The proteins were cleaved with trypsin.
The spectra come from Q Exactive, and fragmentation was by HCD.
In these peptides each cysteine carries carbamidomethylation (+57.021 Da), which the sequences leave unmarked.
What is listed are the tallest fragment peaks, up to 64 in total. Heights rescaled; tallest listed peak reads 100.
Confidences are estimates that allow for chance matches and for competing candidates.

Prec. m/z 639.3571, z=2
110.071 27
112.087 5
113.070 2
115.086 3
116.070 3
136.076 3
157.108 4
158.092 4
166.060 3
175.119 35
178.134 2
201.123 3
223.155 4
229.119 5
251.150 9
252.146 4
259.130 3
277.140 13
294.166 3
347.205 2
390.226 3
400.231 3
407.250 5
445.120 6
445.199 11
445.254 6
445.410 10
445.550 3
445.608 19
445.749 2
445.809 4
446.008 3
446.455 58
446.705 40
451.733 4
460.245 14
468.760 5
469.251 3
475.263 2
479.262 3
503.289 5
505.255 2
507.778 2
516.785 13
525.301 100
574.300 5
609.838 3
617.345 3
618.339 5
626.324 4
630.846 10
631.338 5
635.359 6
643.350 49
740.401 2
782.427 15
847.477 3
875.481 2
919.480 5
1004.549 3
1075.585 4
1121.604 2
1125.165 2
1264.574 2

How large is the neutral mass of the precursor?
Using (m/z − 1.00728) × 2, the mass is 1276.700 Da.

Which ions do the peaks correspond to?
175.119: y1 +R; 347.205: y3 +TA; 475.263: y4 +Q; 643.350: y6 +PA; 400.231: y7^2 +R; 468.760: y8^2 +H; 525.301: y9^2 +I; 229.119: b2 +ID; 479.262: b4 +IH; 635.359: b5 +R; 516.785: b9^2; 157.108: y1-H2O; 158.092: y1-NH3; 626.324: y6-NH3; 782.427: y7-NH3; 919.480: y8-NH3; 460.245: y8-NH3^2; 574.300: y10-NH3^2; 617.345: b5-H2O; 618.339: b5-NH3; 507.778: b9-H2O^2; 201.123: a2; 630.846: precursor-NH3^2; 223.155: internal IH-CO; 251.150: internal IH; 294.166: internal HR; 407.250: internal IHR; 110.071: immonium H; 112.087: immonium R-NH3

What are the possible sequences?
* IDIHRPAQTAR (99%)